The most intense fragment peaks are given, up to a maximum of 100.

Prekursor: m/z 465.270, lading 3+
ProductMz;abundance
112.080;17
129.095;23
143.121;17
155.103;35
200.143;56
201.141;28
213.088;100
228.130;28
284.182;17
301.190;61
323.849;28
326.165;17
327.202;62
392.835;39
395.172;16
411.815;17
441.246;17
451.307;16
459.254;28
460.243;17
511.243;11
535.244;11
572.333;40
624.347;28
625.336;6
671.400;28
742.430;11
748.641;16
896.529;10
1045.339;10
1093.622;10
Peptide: NIVPDIAVLGTGPK (fairly confident, 90%)
Matched intensity: 52%
Bonds covered: 6 of 13
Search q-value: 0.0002
Species: Corynebacterium glutamicum
Residues whose order the peaks leave open: N1-I2, P4-A7, G10-T11, G12-K14
Interpreted peaks:
  213.088 int(PD)
  327.202 b3
  301.190 y3
  200.143 a2
  572.333 y6
  228.130 b2
  459.254 y5
  671.400 y7
  441.246 y5-H2O
  1093.622 b11

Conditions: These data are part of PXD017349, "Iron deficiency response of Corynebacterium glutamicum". Sampled organism(s): Corynebacterium glutamicum ATCC 13032. Conditions of this sample: strain: ATCC 13032; genotype: wild type; material: cells; medium: glucose minimal medium; time: late exponential phase; treatment: regular iron; dose: 36 µM iron. The peptides come from proteins digested with trypsin. The spectra were recorded on TripleTOF 6600.